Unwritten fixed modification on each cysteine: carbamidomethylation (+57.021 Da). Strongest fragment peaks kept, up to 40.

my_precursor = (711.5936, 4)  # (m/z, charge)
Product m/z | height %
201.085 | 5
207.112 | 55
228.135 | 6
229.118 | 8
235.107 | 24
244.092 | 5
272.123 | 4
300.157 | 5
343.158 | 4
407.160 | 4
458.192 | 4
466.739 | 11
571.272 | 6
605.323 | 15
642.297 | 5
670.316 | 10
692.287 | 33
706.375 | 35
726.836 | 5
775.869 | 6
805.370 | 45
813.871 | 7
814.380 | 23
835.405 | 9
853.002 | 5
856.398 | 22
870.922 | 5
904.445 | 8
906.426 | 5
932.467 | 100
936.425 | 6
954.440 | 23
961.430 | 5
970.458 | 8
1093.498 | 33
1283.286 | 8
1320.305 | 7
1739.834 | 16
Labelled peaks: {"internal EA": 201.09, "a2": 207.11, "internal DI": 229.12, "b2": 235.11, "internal AGD": 244.09, "internal GDV": 272.12, "internal ADI": 300.16, "internal AGDV": 343.16, "b4": 407.16, "y10++": 466.74, "y7": 605.32, "y14++": 670.32, "b7": 692.29, "y8": 706.38, "y15++": 726.84, "b8": 805.37, "y17++": 813.87, "y9": 835.41, "b9": 904.45, "y10": 932.47, "y20++": 970.46, "y18": 1739.83}
Best match: YAGDVADIVEALSSLADAQPETGSGSGLK with a sodium ion in place of a proton (+21.982 Da) (unlocalised) - 40%
Neutral mass: 2842.345 Da

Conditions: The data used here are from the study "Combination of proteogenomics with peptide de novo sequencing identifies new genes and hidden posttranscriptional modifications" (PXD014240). The sample was prepared from Sordaria macrospora. Proteins were proteolysed with trypsin.